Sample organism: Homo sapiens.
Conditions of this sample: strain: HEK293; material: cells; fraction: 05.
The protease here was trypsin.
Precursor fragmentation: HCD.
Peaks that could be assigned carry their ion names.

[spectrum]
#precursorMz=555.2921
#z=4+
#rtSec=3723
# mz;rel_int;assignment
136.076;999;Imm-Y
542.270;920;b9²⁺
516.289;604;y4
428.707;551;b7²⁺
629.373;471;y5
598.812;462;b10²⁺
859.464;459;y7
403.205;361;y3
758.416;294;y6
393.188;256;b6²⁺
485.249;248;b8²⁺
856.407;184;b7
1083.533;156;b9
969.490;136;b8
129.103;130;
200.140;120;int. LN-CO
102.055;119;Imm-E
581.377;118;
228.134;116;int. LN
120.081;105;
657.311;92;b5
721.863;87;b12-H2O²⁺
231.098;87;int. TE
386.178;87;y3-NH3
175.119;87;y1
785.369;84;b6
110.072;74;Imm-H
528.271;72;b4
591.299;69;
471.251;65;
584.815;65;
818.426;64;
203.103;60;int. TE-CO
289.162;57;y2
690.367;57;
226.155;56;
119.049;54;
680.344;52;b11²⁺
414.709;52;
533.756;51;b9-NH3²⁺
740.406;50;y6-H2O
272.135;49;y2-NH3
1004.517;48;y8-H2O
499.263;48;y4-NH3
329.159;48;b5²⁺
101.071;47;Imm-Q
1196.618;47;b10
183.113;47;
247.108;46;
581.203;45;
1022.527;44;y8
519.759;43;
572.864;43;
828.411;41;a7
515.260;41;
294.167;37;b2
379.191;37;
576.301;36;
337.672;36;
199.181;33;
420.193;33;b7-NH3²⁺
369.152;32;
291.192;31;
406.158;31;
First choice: HRAYEQALNLYTELLNNR [99%]
Chemical formula: C97H152N30O30; Monoisotopic mass: 2217.1291 Da; Precursor mass error: +4.6 ppm; Backbone bonds with an ion: 15 of 17; Protein match: Small ribosomal subunit protein mS39 (PTCD3, Q96EY7); Position in protein: 269-286; Taxon: Homo sapiens; Observed mass: 2217.139 Da